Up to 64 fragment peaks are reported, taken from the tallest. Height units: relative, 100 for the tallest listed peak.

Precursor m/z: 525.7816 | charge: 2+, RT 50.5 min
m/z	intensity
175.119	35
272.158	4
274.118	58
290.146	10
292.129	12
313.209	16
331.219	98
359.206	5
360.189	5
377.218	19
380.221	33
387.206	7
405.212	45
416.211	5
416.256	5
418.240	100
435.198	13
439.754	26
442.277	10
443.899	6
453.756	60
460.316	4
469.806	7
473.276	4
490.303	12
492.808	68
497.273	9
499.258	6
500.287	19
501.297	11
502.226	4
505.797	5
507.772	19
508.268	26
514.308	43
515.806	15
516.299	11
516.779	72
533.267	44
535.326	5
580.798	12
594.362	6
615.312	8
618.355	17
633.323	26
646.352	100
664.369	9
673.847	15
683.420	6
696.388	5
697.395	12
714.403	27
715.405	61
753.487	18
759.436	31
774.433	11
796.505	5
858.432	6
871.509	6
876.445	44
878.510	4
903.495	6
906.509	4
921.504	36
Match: GSFLIDKN[Deamidated]R [0.99]
Mods: deamidation on N8 | Molecular formula: C46H75N13O15 | Theoretical neutral mass: 1049.5506 Da | Explained intensity: 52% | Bond coverage: 8 of 8 | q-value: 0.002 | Neutral mass: 1049.549 Da
Peaks accounted for: 175.119 y1; 274.118 b3-H2O; 290.146 y2; 292.129 b3; 377.218 a4; 380.221 y6²⁺; 387.206 b4-H2O; 405.212 b4; 418.240 y3; 453.756 y7²⁺; 497.273 y8²⁺; 500.287 b5-H2O; 516.779 precursor-H2O²⁺; 533.267 y4; 615.312 b6-H2O; 633.323 b6; 646.352 y5; 759.436 y6; 858.432 b8-H2O; 876.445 b8; 906.509 y7

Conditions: Sample details: organism: acid mine drainage microbial community; material: biofilm; time: time point 0; setting: laboratory bioreactor, 40 °C, aerobic. The proteins underwent trypsin digestion. Spectra from LTQ Orbitrap Velos, fragmentation method CID.